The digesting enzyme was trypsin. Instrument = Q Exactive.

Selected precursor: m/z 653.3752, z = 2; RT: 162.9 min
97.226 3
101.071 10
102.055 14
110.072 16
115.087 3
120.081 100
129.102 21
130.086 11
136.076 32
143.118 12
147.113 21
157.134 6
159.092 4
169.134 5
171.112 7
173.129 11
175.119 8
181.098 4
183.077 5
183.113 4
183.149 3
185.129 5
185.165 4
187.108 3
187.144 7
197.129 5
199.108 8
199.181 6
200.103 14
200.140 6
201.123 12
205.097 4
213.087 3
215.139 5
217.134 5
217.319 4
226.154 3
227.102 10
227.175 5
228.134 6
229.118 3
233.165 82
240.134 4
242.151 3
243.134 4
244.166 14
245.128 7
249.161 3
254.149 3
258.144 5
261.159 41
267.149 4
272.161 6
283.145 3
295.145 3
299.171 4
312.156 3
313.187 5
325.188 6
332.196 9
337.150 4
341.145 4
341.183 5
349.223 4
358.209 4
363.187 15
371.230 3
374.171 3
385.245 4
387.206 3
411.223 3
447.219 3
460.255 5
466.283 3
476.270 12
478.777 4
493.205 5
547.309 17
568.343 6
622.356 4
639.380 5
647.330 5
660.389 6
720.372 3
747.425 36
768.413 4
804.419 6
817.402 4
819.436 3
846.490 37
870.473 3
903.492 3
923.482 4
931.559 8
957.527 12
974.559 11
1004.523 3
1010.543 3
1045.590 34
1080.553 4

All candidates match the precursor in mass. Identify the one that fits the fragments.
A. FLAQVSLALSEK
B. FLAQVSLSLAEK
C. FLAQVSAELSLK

A, that is, FLAQVSLALSEK. b and y ion matches: 12 for A, 10 for B and 9 for C.

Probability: 0.99
Ions assigned: 101.071 (Imm-Q), 102.055 (Imm-E), 120.081 (Imm-F), 129.102 (y1-H2O), 130.086 (y1-NH3), 147.113 (y1), 157.134 (LA-CO internal), 173.129 (SL-CO internal), 183.113 (SL-H2O internal), 185.129 (LA internal), 187.108 (VS internal), 200.103 (AQ internal), 200.140 (QV-CO internal), 201.123 (SL internal), 228.134 (QV internal), 233.165 (a2), 254.149 (SLA-H2O internal), 258.144 (y2-H2O), 261.159 (b2), 272.161 (SLA internal), 299.171 (AQV internal), 313.187 (LAQ internal), 332.196 (b3), 363.187 (y3), 371.230 (VSLA internal), 385.245 (SLAL internal), 460.255 (b4), 476.270 (y4), 478.777 (y9-H2O 2+), 547.309 (y5), 660.389 (y6), 747.425 (y7), 846.490 (y8), 957.527 (y9-NH3), 974.559 (y9), 1045.590 (y10)